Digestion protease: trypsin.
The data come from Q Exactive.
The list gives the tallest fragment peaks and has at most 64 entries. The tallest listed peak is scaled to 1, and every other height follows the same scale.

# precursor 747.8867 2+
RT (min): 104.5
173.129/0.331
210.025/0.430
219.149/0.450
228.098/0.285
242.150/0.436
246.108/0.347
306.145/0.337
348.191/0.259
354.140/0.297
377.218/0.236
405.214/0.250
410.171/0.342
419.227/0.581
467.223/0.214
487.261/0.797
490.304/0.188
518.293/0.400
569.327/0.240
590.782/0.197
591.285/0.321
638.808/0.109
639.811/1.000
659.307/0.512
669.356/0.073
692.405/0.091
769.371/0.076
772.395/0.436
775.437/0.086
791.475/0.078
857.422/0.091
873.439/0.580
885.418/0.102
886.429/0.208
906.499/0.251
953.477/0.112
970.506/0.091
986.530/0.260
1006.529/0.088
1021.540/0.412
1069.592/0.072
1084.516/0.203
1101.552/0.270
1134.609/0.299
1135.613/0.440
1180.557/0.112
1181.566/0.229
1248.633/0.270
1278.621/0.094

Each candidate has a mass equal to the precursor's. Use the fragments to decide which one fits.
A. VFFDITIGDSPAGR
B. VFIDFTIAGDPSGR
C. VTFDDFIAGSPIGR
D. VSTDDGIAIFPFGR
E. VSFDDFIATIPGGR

The peptide is VFFDITIGDSPAGR (A).

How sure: 99%
What each peak is:
- a2, 219.149
- int. FFD, 410.171
- y5, 487.261
- y7, 659.307
- y8, 772.395
- y9, 873.439
- y10, 986.530
- y11-NH3, 1084.516
- y11, 1101.552
- y12, 1248.633